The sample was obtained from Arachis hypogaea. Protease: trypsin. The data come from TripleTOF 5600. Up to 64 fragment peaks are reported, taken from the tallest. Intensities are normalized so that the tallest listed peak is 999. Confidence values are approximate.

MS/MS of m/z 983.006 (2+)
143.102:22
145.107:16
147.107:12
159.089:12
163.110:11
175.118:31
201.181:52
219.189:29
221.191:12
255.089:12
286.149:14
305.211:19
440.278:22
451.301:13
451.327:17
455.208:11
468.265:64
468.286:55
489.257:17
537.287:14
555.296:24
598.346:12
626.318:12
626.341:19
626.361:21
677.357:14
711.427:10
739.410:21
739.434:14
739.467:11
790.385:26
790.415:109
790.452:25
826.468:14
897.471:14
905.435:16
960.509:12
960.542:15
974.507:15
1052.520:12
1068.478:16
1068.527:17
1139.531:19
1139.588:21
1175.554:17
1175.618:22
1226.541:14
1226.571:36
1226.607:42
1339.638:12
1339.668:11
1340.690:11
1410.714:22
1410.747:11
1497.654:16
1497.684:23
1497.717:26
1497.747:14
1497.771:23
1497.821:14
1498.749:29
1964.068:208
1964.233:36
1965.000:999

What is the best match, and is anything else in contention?
[iTRAQ8plex]-YSALSAYDLSTWQR
Match confidence: 0.99
Also possible: none

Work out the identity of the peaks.
imm(W) 159.09 | y1 175.12 | y2-NH3 286.15 | tag ion 305.21 | a1 440.28 | y3 489.26 | b2-H2O 537.29 | a3 598.35 | b3 626.34 | b4 739.43 | y6 790.42 | b5 826.47 | y7 905.44 | prec-NH3²⁺ 974.51 | y8 1068.53 | y9 1139.53 | y10 1226.57 | y11 1339.67 | y12 1410.71 | y13 1497.75 | prec 1965.00

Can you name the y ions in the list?
y1, y3, y6, y7, y8, y9, y10, y11, y12 and y13.